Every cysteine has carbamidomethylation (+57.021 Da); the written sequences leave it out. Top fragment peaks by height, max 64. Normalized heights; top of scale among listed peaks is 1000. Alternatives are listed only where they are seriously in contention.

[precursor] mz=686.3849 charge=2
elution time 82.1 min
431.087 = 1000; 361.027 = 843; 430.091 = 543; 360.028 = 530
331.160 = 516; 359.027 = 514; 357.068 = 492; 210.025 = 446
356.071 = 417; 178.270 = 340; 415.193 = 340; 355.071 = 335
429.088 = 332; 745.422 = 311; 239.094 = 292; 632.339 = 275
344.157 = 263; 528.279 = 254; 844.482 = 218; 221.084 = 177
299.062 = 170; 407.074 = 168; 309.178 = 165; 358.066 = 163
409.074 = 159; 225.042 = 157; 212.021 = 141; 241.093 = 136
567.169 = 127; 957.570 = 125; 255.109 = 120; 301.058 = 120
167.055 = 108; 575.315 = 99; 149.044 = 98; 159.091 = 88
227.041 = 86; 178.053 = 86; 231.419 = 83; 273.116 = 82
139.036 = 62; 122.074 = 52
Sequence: [Carbamyl]-TQAALVLGSLEAR [0.90]
Modifications: carbamylation on the N-terminus; Calculated monoisotopic mass: 1370.7518 Da; Error: +2.5 ppm; Share of listed intensity explained: 19%; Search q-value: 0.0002; Order not shown by the fragments: T1-Q2, S9-R13
Fragment matches:
575.315 → y(5)
632.339 → y(6)
745.422 → y(7)
844.482 → y(8)
957.570 → y(9)
273.116 → b(2)
344.157 → b(3)
415.193 → b(4)
528.279 → b(5)
255.109 → b(2)-H2O

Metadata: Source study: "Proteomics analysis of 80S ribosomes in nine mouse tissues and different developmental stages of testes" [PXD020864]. Organism of origin: Mus musculus. Conditions of this sample: material: liver; time: adult; extract: 80S ribosome (monosome) proteins. Protease for the digest: trypsin. Fragmentation was carried out by HCD, with Orbitrap Fusion Lumos as the instrument.